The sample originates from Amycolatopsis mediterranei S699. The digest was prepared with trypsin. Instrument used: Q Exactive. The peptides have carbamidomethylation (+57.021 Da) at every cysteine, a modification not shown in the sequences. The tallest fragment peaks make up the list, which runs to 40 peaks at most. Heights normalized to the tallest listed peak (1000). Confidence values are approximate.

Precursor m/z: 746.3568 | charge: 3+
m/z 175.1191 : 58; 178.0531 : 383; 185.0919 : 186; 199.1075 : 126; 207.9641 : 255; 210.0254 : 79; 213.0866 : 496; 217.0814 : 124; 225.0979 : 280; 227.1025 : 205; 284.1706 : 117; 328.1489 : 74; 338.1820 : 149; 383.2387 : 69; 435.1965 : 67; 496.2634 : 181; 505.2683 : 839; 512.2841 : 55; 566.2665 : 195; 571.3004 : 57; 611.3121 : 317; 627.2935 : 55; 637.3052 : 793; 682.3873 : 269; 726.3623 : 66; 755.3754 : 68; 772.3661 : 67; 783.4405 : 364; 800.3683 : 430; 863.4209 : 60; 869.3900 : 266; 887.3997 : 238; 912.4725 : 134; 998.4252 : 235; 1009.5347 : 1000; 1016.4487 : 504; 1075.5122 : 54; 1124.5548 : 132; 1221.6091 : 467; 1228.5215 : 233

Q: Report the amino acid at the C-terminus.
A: That is lysine (K).

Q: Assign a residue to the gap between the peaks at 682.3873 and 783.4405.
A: Gap 101.0532: threonine (T), residue mass 101.0477.

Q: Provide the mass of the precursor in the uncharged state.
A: 2236.049 Da, obtained as 3 × (m/z − 1.00728).

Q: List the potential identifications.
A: SHLGGNAYSEPDPETGIEVHK
Match confidence: 0.99

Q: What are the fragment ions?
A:
* 284.1706 = y2
* 383.2387 = y3
* 512.2841 = y4
* 682.3873 = y6
* 783.4405 = y7
* 912.4725 = y8
* 1009.5347 = y9
* 505.2683 = y9++
* 1124.5548 = y10
* 1221.6091 = y11
* 611.3121 = y11++
* 1075.5122 = y20++
* 225.0979 = b2
* 338.1820 = b3
* 566.2665 = b6
* 637.3052 = b7
* 800.3683 = b8
* 887.3997 = b9
* 1016.4487 = b10
* 1228.5215 = b12
* 496.2634 = y9-H2O++
* 869.3900 = b9-H2O
* 435.1965 = b9-H2O++
* 998.4252 = b10-H2O
* 185.0919 = internal-PD-CO
* 199.1075 = internal-EP-CO
* 213.0866 = internal-PD
* 217.0814 = internal-SE
* 227.1025 = internal-EP
* 328.1489 = internal-PET
* 627.2935 = internal-PETGIE